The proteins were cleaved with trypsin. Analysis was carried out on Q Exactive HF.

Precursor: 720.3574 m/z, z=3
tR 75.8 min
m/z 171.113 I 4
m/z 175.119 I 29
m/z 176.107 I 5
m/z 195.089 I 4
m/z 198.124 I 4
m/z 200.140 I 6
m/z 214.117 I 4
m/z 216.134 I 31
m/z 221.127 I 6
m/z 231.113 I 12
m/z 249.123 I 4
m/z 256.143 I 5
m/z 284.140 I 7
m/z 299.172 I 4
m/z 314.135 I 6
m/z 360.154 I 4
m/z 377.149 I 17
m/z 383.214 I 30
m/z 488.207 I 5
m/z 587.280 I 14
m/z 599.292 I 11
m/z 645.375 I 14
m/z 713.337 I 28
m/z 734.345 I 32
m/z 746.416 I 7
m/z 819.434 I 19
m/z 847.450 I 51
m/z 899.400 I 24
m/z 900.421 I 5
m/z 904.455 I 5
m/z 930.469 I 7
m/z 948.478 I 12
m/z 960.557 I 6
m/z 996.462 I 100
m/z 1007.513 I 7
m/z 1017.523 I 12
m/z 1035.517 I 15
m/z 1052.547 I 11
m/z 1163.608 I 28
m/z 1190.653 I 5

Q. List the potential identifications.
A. SRDEVFITSKPWNTDAHR, 99%

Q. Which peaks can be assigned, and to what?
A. y1 175.119, int. SK-H2O 198.124, int. SK 216.134, int. PW-CO 256.143, int. PW 284.140, y3 383.214, b4 488.207, b5 587.280, y5 599.292, y6 713.337, b6 734.345, y7 899.400, b8-H2O 930.469, b8 948.478, y8 996.462, a9 1007.513, b9 1035.517, b10 1163.608

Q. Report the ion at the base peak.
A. Assignment for m/z 996.462: y8, i.e. the last 8 residues (PWNTDAHR), charge 1+.

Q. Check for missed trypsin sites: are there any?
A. Total missed: 1 (after R2).